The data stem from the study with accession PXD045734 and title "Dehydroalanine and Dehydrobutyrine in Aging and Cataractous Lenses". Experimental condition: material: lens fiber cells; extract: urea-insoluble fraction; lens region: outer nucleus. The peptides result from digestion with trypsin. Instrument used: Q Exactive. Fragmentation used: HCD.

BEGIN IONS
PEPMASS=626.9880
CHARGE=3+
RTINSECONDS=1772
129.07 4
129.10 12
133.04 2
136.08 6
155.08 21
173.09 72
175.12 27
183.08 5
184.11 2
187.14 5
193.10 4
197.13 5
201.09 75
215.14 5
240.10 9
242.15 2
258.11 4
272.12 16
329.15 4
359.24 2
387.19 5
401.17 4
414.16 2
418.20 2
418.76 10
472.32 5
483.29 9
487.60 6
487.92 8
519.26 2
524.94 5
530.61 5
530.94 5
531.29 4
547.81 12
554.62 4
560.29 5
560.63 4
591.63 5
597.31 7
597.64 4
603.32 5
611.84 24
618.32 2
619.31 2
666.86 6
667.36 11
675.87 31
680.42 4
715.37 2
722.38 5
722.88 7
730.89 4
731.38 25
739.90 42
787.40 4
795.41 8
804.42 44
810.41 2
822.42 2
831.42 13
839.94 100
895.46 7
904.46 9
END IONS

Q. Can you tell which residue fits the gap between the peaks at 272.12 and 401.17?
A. They sit 129.05 apart, and that matches glutamate (E) (residue mass 129.04).

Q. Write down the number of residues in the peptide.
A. Length: 16 residues.

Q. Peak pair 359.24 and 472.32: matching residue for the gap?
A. Gap of 113.08 observed, consistent with residue mass 113.08 for leucine or isoleucine (L/I).

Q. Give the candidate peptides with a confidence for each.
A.
1. AEAEQQQQ(deam)ERAHLLAR (probable)
2. AEAEQQQ(deam)QERAHLLAR (unlikely)

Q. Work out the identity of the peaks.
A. 173.09: a2 | 175.12: y1 | 183.08: b2-H2O | 201.09: b2 | 240.10: int. EQ-H2O | 258.11: int. EQ | 272.12: b3 | 329.15: int. AEQ | 359.24: y3 | 401.17: b4 | 418.76: y7++ | 472.32: y4 | 483.29: y8++ | 547.81: y9++ | 603.32: y10-NH3++ | 611.84: y10++ | 666.86: y11-H2O++ | 667.36: y11-NH3++ | 675.87: y11++ | 680.42: y6 | 730.89: y12-H2O++ | 731.38: y12-NH3++ | 739.90: y12++ | 795.41: y13-H2O++ | 804.42: y13++ | 831.42: y14-NH3++ | 839.94: y14++ | 895.46: y15-H2O++ | 904.46: y15++

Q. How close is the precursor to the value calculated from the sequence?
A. Against the calculated m/z of 626.9854, the error is +4.1 ppm.

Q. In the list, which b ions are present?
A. b2, b3 and b4.